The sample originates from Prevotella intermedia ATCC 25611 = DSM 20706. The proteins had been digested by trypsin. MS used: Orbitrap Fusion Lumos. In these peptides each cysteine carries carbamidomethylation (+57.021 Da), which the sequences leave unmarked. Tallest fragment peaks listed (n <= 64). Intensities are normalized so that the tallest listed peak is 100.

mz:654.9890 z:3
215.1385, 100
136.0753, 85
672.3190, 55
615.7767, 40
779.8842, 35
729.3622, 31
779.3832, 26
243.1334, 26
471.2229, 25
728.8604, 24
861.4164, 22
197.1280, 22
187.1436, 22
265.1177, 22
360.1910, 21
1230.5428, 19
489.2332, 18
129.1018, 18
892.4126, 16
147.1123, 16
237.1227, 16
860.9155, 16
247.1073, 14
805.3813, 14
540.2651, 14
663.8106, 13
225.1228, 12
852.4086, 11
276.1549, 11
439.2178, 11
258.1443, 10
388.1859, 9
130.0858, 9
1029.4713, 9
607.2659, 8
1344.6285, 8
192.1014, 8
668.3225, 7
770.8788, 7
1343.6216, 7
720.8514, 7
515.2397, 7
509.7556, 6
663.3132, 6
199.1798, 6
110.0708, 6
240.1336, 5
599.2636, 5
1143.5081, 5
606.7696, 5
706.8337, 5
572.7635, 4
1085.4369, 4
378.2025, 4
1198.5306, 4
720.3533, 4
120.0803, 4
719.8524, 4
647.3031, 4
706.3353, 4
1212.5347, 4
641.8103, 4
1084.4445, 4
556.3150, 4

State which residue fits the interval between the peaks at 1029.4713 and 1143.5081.
Here the gap is 114.0368, a match for asparagine (N) with its residue mass of 114.0429.

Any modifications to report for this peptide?
Negative.

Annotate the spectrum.
- 110.0708: imm(H)
- 129.1018: y1-H2O
- 130.0858: y1-NH3
- 136.0753: imm(Y)
- 147.1123: y1
- 215.1385: a2
- 225.1228: b2-H2O
- 237.1227: YT-CO internal
- 243.1334: b2
- 247.1073: YT-H2O internal
- 258.1443: y2-H2O
- 265.1177: YT internal
- 276.1549: y2
- 378.2025: a3
- 388.1859: b3-H2O
- 439.2178: y3
- 489.2332: b4-H2O
- 515.2397: y8++
- 540.2651: y4
- 606.7696: y10-H2O++
- 607.2659: y10-NH3++
- 615.7767: y10++
- 663.3132: y11-H2O++
- 663.8106: y11-NH3++
- 668.3225: y5
- 672.3190: y11++
- 719.8524: y12-H2O++
- 720.3533: y12-NH3++
- 720.8514: y12-NH3++ isotope
- 728.8604: y12++
- 729.3622: y12++ isotope
- 779.3832: y13++
- 779.8842: y13++ isotope
- 805.3813: y6
- 852.4086: y14-NH3++
- 860.9155: y14++
- 861.4164: y14++ isotope
- 892.4126: y7
- 1029.4713: y8
- 1143.5081: y9
- 1212.5347: y10-H2O
- 1230.5428: y10
- 1343.6216: y11
- 1344.6285: y11 isotope

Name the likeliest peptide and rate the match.
ELYTIISNHSHQTYEK - confident, 99%

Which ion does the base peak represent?
mz=215.1385; ion=a2; description=the first 2 residues (EL), charge 1+, minus CO

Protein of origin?
ATP-dependent Clp protease proteolytic subunit (clpP, A0A1P8JMP6), residues 176 to 191.

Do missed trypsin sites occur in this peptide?
No, none.

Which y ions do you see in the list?
y1, y2, y3, y4, y5, y6, y7, y8, y9, y10, y11, y12, y13 and y14.